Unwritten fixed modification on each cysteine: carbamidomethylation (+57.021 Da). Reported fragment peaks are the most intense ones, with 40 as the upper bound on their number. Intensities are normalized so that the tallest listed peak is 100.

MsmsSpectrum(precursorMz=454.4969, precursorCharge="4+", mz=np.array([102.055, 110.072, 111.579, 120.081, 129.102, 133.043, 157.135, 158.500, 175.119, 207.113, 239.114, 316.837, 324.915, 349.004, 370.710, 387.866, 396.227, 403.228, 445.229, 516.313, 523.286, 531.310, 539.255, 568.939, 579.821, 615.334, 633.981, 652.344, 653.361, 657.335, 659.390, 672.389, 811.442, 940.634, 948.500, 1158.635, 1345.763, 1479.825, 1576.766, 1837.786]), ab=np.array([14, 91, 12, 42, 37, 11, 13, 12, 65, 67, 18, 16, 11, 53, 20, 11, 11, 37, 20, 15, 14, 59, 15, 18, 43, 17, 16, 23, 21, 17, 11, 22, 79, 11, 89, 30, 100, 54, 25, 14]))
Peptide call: SFTHLAPIHGTHIVER
Posterior probability: 99%
Modifications: none | Molecular formula: C82H127N25O22 | Monoisotopic mass: 1813.9588 Da | Observed mass: 1813.958 Da | Order taken from the database: S1-T3, H4-L5, P7-I8, G10-H12, V14-E15
Peaks accounted for: 110.072 is Imm-H, 948.500 is y8, 811.442 is y7, 207.113 is a2, 175.119 is y1, 1479.825 is y13, 579.821 is y10++, 120.081 is Imm-F, 403.228 is y3, 1158.635 is y10, 370.710 is y13++++, 239.114 is internal-TH, 615.334 is y11++, 657.335 is b6, 316.837 is y8+++, 516.313 is y4, 102.055 is Imm-E

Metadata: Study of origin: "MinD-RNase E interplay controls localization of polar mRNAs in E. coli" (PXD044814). The sample was obtained from Escherichia coli. The study asks which proteins localize E. coli mRNAs to the cell poles. Polar transcripts tagged with MS2 binding sites, or an untagged binding-site control, were expressed in a minicell-producing strain. Proteins bound to MS2-GFP were pulled down from purified minicells with anti-GFP and identified by LC-MS/MS. Sample details: strain: chi1488 (minicell-producing); material: minicells (cell poles); extract: anti-GFP pull-down of MS2-GFP-bound RNA, on-bead tryptic digest. Digestion enzyme: trypsin. Run on Q Exactive Plus. Fragment m/z values are singly charged equivalents where a charge could be assigned, and as recorded otherwise.